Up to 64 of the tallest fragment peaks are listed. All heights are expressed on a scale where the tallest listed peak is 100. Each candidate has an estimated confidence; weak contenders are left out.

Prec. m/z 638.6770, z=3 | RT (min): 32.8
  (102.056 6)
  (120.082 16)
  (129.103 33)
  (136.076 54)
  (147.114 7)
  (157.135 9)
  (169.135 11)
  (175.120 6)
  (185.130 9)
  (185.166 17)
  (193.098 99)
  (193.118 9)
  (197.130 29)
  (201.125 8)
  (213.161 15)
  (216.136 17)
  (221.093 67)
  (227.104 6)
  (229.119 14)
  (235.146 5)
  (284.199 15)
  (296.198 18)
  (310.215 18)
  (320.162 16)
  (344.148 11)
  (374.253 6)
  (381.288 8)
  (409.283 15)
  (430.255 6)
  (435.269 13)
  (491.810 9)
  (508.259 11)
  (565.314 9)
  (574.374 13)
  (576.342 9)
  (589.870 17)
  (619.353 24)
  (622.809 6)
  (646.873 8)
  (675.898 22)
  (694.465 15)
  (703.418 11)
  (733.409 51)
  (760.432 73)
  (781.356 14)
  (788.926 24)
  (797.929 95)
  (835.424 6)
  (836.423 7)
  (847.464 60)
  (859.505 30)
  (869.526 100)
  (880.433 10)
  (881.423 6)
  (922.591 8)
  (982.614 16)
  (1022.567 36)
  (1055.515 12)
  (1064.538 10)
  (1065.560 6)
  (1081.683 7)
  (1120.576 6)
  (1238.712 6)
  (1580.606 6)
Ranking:
#1 GYVEDLSKYVGETVRAK: 99%
Mods: none
Elemental formula: C85H136N22O28
Precursor error: +10.3 ppm
Explained intensity: 62%
Backbone bonds with an ion: 12 of 16
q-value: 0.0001
Observed mass: 1913.009 Da
Order taken from the database: G1-Y2, S7-K8, T13-V14, R15-A16
Annotated peaks: 193.098 = a2, 797.929 = y14^2, 760.432 = y7, 221.093 = b2, 847.464 = y15^2, 136.076 = imm(Y), 733.409 = y13^2, 1022.567 = y9, 129.103 = y1-18, 859.505 = y8, 619.353 = y11^2, 788.926 = y14-18^2, 675.898 = y12^2, 216.136 = int(SK), 320.162 = b3, 229.119 = int(VE), 574.374 = y5, 1055.515 = b9, 344.148 = int(VED), 703.418 = y6, 565.314 = y15^3, 201.125 = y2-17, 147.114 = y1, 430.255 = y8^2, 102.056 = imm(E), 374.253 = y3
Likely also present: VPVLPVAVINTR [z=2] - 175.120 = y1, 197.130 = b2, 296.198 = b3, 409.283 = b4, 869.526 = y8, 982.614 = y9, 1081.683 = y10

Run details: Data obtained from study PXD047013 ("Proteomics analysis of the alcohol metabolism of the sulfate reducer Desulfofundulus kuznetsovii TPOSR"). This one is from Desulfofundulus sp. TPOSR. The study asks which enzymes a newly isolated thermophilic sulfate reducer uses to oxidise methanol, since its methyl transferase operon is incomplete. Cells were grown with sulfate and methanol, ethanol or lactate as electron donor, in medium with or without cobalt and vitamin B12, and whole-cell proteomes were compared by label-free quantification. Sample conditions: strain: TPOSR (DSM 110707); genome: GCF_011393055.1; material: cells; treatment: lactate (20 mM) as electron donor; time: mid-exponential phase. Digestion of the proteins employed trypsin. Fragment spectra were generated by HCD and measured on Orbitrap Exploris 480.